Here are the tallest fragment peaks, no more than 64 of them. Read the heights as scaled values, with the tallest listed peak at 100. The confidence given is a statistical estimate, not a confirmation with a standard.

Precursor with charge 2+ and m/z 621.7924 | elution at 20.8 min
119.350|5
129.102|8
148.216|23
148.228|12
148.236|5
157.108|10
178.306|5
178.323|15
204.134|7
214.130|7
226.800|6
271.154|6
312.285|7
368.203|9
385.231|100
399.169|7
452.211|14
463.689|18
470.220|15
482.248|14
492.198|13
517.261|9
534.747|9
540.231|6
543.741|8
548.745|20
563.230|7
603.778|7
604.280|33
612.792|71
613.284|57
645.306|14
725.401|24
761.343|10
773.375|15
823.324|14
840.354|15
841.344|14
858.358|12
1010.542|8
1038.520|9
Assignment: RGGPNYQEGLK, carrying an aluminium ion in place of three protons (+23.958 Da) at an undetermined site
Estimated probability: 90%
Assigned peaks: 129.102 y1-H2O, 214.130 b2, 271.154 b3, 368.203 b4, 452.211 y4-H2O, 463.689 b8++, 470.220 y4, 482.248 b5, 492.198 b9++, 534.747 y10-H2O++, 540.231 b10-NH3++, 543.741 y10++, 548.745 b10++, 612.792 prec-H2O++, 613.284 prec-NH3++, 645.306 b6, 761.343 y6, 773.375 b7, 858.358 y7-NH3

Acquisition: Species listed for the study: Yarrowia lipolytica and Rhodotorula toruloides. enzyme=trypsin. How were the ions fragmented? By HCD.